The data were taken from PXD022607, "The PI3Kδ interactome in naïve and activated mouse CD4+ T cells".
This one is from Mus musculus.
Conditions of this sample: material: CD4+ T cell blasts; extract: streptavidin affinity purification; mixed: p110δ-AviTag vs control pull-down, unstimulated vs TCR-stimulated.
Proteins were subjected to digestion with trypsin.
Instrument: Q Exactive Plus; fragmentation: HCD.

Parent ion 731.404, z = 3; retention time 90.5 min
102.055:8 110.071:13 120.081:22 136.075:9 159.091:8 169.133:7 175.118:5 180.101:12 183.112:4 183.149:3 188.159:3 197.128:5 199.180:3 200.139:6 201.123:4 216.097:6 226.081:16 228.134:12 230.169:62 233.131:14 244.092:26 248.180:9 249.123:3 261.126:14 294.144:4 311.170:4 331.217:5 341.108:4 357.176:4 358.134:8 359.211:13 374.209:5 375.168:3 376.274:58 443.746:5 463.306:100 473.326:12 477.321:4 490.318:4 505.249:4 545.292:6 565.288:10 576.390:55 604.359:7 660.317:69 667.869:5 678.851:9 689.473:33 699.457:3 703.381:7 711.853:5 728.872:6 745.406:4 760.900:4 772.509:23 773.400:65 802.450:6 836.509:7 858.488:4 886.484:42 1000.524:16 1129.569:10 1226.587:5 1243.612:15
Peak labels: 376.274 y1; 463.306 y2; 576.390 y3; 689.473 y4; 836.509 y5; 359.211 b1; 545.292 b2; 660.317 b3; 773.400 b4; 886.484 b5; 1000.524 b6; 1129.569 b7; 1243.612 b8; 772.509 y5-CH4SO; 1226.587 b8-NH3; 331.217 a1; 745.406 a4; 858.488 a5; 183.112 LS-H2O internal; 200.139 LN-CO internal; 201.123 LS internal; 216.097 NE-CO internal; 226.081 NE-H2O internal; 228.134 LN internal; 233.131 IM(+15.99)-CO internal; 244.092 NE internal; 261.126 IM(+15.99) internal; 357.176 LNE internal; 358.134 NEN internal; 374.209 IM(+15.99)L internal; 375.168 NIM(+15.99) internal; 102.055 Imm-E; 159.091 Imm-W; 230.169 whole tag
What it could be:
1. (+229.16)-EWDLLNENIM(+15.99)LLSK(+229.16) (prob. 99%)
Mods: a TMT 6/10/11-plex tag on the N-terminus, oxidation on M10 and a TMT 6/10/11-plex tag on K14 | Monoisotopic mass: 2191.1964 Da | Taxon: Mus musculus | Measured neutral mass: 2191.190 Da